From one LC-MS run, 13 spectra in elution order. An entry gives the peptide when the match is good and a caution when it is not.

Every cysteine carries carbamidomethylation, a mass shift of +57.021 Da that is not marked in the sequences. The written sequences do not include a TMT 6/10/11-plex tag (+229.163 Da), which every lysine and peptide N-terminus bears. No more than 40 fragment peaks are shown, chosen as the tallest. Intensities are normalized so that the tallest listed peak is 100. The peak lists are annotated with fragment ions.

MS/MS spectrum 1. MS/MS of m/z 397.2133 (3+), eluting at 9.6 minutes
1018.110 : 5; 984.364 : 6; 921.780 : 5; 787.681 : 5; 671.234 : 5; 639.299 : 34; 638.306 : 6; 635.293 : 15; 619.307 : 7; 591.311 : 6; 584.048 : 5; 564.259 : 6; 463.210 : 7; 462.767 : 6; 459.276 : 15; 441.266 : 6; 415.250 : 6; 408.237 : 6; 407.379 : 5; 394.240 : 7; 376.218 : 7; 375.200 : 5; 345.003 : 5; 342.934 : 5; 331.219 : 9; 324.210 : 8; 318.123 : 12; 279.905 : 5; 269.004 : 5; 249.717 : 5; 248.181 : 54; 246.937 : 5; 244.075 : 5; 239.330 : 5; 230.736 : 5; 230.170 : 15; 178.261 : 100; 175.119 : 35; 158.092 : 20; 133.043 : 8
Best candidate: unidentified

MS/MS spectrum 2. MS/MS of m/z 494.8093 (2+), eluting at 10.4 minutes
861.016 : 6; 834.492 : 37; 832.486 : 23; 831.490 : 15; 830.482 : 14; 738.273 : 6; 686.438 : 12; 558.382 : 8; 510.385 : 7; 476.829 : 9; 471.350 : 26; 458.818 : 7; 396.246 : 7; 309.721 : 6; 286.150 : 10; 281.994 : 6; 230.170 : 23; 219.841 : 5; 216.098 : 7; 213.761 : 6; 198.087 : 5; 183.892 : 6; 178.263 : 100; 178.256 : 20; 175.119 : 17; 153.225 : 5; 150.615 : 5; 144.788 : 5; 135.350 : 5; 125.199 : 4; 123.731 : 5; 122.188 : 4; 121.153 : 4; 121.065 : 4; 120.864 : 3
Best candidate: no reliable match

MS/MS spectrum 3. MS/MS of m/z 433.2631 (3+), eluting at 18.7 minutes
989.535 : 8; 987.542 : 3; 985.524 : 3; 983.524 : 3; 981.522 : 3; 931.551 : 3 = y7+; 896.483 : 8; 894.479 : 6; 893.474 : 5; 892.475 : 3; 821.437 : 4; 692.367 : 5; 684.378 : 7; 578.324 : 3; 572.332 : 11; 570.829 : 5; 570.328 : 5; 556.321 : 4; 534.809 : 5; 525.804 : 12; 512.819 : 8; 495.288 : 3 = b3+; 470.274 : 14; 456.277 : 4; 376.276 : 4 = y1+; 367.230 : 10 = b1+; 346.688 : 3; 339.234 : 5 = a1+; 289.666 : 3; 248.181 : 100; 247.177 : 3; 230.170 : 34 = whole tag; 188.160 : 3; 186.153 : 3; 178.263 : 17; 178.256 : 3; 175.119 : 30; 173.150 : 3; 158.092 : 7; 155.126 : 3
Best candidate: HGARSPSK
Probability: 45%

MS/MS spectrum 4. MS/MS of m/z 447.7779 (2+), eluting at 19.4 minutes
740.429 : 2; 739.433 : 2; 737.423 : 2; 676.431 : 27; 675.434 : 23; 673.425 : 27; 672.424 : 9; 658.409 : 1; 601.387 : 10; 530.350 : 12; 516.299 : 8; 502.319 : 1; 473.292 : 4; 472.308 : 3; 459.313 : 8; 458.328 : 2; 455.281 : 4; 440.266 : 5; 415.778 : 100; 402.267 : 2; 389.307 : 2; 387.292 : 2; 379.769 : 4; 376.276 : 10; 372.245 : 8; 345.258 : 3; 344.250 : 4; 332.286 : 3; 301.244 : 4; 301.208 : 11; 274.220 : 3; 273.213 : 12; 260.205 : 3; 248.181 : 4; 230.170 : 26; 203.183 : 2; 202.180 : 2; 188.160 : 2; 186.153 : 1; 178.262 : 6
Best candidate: no reliable match

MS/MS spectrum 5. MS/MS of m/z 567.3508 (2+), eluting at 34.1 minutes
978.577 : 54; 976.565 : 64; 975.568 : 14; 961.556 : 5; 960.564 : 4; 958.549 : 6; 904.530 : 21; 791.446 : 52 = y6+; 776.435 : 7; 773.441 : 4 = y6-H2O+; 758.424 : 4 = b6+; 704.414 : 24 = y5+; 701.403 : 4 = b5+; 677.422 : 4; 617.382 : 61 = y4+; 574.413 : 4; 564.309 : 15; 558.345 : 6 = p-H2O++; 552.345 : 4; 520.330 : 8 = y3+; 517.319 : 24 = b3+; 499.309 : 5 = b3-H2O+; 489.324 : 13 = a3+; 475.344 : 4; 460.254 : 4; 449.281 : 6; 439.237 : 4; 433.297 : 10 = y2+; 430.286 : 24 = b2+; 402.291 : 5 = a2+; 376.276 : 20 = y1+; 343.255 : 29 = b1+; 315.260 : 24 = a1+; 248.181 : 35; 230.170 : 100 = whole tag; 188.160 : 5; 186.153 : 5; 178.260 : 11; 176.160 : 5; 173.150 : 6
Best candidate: LSSPSGK
Probability: 95%

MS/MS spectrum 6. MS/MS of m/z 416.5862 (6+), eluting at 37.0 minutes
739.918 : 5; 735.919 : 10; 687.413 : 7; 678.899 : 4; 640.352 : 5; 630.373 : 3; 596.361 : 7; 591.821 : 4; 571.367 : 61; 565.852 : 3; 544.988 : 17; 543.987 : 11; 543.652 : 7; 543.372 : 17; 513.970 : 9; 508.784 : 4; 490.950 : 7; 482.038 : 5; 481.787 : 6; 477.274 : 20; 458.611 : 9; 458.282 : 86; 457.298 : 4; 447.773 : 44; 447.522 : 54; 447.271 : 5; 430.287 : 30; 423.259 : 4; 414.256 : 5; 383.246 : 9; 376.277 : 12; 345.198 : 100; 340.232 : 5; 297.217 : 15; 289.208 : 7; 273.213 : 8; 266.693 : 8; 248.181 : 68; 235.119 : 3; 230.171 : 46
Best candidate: unknown

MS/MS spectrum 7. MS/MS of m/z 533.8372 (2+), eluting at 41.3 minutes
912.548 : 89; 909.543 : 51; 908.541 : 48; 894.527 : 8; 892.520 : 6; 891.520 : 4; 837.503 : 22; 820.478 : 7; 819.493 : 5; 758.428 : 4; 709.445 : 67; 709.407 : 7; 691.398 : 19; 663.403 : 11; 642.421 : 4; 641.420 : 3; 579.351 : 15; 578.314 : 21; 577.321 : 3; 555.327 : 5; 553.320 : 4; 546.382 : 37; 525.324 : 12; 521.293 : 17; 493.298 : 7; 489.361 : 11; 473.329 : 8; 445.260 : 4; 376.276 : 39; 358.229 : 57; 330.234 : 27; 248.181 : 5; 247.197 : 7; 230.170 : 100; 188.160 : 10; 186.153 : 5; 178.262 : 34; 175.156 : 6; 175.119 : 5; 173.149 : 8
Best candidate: none found

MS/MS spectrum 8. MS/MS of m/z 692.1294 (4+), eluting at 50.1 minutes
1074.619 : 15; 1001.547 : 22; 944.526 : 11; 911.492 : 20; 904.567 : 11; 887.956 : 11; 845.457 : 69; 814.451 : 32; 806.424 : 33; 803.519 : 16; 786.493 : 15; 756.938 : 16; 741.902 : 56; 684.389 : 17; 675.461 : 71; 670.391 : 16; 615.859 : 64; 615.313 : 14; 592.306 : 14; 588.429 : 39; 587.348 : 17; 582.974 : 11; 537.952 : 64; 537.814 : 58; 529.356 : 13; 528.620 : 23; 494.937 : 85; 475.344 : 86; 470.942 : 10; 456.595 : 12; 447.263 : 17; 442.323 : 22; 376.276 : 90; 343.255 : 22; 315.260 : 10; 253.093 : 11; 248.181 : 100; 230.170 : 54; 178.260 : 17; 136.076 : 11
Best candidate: unidentified

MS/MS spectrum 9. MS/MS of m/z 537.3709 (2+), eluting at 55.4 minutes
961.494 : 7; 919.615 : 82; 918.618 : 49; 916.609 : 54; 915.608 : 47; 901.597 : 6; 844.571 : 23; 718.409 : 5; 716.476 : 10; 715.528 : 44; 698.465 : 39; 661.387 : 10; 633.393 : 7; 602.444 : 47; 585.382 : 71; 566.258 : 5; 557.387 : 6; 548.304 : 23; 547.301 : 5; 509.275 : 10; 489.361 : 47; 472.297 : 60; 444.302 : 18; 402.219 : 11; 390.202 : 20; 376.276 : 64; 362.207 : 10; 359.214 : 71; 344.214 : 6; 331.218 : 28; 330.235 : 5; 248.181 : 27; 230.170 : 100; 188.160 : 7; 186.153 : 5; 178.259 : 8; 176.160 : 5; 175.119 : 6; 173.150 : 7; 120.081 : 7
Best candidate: unassigned

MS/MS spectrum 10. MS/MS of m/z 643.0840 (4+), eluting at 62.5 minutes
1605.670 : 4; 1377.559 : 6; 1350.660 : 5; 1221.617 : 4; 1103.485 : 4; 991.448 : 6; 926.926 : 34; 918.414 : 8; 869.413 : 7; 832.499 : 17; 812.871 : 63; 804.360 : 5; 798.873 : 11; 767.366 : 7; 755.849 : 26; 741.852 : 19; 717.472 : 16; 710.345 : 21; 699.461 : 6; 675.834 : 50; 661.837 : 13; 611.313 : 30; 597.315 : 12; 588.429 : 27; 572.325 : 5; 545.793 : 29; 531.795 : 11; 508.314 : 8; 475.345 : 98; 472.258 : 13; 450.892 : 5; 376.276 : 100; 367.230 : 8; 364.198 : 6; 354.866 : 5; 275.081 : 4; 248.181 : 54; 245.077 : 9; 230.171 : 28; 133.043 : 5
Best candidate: no confident match

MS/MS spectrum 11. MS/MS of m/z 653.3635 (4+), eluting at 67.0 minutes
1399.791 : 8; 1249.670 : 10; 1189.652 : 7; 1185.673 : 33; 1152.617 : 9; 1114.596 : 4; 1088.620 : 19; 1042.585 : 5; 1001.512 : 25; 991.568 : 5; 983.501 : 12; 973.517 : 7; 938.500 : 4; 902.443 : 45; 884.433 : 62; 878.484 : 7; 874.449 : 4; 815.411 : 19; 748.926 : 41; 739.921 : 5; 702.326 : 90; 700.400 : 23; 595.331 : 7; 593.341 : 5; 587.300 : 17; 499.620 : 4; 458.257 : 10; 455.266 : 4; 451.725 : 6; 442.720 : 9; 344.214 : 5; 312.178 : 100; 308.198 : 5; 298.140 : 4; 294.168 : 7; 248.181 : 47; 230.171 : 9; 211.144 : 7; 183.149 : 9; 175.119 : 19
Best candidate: no confident match

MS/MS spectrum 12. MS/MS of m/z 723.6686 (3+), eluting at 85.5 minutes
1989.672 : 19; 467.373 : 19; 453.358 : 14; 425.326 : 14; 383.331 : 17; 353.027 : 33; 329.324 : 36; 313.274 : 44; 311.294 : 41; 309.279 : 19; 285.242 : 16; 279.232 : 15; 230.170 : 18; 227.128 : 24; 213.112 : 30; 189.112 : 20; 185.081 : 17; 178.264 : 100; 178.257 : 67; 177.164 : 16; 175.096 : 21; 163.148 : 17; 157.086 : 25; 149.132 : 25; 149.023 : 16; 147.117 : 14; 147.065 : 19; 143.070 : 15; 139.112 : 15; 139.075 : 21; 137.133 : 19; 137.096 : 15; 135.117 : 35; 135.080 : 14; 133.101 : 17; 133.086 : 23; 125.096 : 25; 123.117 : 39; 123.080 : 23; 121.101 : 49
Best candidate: unknown

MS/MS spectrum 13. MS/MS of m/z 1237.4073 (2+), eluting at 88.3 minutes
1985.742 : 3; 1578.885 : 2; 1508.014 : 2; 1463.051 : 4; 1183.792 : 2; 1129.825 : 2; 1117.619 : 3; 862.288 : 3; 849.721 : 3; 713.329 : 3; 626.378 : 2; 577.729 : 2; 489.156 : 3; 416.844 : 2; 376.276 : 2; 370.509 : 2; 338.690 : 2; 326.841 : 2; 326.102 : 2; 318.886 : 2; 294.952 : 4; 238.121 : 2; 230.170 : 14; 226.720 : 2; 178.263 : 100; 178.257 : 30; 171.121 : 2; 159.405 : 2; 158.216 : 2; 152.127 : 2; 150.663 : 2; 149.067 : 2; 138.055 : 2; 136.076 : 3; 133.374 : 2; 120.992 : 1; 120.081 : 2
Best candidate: unidentified

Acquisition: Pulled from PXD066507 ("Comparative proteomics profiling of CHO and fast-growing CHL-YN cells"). Sample source (organism): Cricetulus griseus. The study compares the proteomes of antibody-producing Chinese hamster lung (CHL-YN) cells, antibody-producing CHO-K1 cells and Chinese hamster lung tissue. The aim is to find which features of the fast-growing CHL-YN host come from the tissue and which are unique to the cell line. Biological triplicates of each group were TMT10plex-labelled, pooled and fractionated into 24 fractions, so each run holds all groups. RIPA lysis, DTT/iodoacetamide, SP3 cleanup, on-bead trypsin digestion, TMT10plex labelling, pooling, basic reversed-phase fractionation into 24 fractions; nanoLC C18 90 min gradient, Orbitrap Fusion Lumos, data-dependent top-15 HCD MS2. The proteins underwent trypsin digestion. Peptides were fragmented with HCD and the spectra were recorded on Orbitrap Fusion Lumos.